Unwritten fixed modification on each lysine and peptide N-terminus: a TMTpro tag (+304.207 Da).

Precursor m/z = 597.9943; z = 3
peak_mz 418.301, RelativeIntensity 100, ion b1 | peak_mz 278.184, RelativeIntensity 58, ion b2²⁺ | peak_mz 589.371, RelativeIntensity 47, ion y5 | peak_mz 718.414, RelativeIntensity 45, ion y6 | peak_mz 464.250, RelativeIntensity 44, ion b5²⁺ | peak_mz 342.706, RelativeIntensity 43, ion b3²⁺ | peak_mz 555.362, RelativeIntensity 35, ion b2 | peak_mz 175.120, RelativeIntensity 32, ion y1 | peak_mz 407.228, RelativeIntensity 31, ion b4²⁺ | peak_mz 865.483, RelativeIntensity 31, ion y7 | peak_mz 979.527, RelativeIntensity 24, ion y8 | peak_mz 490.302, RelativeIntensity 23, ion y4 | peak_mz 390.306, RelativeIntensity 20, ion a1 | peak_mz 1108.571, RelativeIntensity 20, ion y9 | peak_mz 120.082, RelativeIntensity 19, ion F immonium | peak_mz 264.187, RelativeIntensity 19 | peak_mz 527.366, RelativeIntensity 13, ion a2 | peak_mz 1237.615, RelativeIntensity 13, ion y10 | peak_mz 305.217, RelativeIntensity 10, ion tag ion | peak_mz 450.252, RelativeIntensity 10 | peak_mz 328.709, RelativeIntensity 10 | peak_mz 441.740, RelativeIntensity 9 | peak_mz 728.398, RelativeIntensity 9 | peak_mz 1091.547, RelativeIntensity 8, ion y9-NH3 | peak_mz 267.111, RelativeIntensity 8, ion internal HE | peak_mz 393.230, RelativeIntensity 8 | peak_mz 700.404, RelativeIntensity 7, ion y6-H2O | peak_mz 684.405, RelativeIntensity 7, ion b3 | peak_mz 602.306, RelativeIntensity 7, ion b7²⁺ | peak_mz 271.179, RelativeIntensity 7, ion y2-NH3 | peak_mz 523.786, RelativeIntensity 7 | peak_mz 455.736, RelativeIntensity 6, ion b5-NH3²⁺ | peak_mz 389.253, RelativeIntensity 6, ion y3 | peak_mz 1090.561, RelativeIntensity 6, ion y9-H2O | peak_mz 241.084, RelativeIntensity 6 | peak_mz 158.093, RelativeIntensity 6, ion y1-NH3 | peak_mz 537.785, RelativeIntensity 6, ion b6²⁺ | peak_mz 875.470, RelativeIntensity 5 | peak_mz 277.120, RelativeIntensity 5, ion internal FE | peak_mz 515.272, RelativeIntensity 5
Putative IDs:
#1 LHEENFEVTTLR: 0.99
Modified residues: only the fixed ones; Theoretical neutral mass: 1790.9488 Da; Bond coverage: 10 of 11; Measured neutral mass: 1790.961 Da; Order not fixed by the main ion series: T10-L11

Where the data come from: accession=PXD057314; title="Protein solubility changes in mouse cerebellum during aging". Organism of origin: Mus musculus. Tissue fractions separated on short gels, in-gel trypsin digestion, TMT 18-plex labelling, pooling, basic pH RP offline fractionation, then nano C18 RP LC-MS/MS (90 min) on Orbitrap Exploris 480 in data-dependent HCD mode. Conditions of this sample: run type: fraction series; material: cerebellum; fraction: 54. The peptides come from proteins digested with trypsin. The fragmentation method was HCD, and the measurements were made on Orbitrap Exploris 480.